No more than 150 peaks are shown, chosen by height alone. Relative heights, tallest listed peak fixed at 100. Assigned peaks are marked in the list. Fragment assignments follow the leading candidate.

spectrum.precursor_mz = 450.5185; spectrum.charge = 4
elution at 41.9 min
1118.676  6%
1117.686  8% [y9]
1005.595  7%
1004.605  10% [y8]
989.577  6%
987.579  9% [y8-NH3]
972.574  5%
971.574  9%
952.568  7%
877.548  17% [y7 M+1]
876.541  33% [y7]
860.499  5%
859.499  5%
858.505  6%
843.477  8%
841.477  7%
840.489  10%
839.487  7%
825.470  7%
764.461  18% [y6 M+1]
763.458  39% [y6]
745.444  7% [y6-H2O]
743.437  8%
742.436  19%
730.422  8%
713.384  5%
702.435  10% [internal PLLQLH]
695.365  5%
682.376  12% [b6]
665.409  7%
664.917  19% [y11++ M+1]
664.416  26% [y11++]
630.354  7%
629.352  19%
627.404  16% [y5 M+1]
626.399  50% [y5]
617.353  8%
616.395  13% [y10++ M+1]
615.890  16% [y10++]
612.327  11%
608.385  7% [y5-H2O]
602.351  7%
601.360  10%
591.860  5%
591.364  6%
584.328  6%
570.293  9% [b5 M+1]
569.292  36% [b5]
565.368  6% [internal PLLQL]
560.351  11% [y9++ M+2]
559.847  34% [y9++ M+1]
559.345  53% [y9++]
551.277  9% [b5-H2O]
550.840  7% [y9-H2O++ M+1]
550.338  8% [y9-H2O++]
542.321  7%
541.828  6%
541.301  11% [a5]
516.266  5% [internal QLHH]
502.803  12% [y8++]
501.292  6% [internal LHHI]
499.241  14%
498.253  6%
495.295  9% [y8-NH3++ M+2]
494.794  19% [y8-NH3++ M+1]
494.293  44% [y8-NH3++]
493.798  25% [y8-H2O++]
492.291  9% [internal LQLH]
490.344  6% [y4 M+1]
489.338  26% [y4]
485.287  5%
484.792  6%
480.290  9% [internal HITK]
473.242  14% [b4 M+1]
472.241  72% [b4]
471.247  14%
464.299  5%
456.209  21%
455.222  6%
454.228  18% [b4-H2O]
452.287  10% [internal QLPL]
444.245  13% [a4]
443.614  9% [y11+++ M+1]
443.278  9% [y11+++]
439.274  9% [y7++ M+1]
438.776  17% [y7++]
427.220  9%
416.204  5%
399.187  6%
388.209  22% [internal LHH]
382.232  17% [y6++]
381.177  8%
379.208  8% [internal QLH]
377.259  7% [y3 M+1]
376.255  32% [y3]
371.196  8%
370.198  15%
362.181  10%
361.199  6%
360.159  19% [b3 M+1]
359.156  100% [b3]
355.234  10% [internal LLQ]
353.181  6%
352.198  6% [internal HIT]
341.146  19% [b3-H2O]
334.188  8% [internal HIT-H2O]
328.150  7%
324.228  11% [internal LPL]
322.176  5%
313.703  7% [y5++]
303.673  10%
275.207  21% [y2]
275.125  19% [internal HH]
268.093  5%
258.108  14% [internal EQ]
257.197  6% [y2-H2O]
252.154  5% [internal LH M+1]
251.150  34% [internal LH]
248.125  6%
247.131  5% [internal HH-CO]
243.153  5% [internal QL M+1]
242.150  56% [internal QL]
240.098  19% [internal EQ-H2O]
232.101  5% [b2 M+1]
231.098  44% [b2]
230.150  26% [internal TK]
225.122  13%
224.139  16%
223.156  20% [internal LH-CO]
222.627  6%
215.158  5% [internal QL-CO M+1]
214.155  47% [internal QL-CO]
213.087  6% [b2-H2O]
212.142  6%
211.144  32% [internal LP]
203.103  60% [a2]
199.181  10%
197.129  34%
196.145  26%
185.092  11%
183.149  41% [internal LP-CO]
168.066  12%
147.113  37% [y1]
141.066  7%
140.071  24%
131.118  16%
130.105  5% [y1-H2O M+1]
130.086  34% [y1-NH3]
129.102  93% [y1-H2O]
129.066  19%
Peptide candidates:
- TEQLPLLQLHHITKK: very strong
Modifications: none
Precursor mass error: -0.9 ppm
Explained intensity: 74%
Bonds covered: 13 of 14
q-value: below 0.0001
Taxon: Streptococcus mutans
Observed mass: 1798.045 Da
Residues the ladder does not order: T1-E2

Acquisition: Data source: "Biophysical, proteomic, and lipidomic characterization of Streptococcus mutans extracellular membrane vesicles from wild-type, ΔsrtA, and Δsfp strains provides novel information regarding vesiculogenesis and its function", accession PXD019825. Sample from Streptococcus mutans serotype C. Sample details: material: cytoplasmic membrane; medium: Terleckyj defined medium; genotype: wild type. Proteolytic enzyme: trypsin. Measurements were performed with Q Exactive HF as the instrument.